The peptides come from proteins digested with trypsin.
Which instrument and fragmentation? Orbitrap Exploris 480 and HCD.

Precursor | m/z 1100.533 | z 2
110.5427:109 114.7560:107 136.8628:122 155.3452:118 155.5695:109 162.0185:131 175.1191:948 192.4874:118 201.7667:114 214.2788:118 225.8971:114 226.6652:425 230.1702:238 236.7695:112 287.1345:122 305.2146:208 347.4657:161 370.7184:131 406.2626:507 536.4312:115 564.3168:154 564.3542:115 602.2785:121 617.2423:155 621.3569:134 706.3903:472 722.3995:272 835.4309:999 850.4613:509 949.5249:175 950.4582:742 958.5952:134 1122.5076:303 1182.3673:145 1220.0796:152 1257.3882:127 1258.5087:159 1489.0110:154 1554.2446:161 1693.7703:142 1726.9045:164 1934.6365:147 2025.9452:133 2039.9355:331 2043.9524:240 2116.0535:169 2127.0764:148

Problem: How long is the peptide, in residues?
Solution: It has 17 residues.

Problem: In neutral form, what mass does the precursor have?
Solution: The expression (m/z − 1.00728) × 2 evaluates to 2199.051 Da.

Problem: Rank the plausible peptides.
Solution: [+304.2071]-TTNTQVEGDDEAAFLER
Certainty: 99%
Alternatives: none

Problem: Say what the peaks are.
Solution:
y1 175.1191
y2-17 287.1345
whole tag 305.2146
b1 406.2626
y4 564.3168
b3 621.3569
y6 706.3903
b4 722.3995
y7 835.4309
b5 850.4613
b6 949.5249
y8 950.4582
y10 1122.5076
y15 1693.7703
b16 2025.9452

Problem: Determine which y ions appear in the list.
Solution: y1, y4, y6, y7, y8, y10 and y15.

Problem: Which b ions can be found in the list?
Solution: b1, b3, b4, b5, b6 and b16.

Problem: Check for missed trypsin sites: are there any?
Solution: No missed sites.

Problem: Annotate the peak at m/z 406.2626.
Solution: It is b1 at m/z 406.2626: the first residue (T), charge 1+.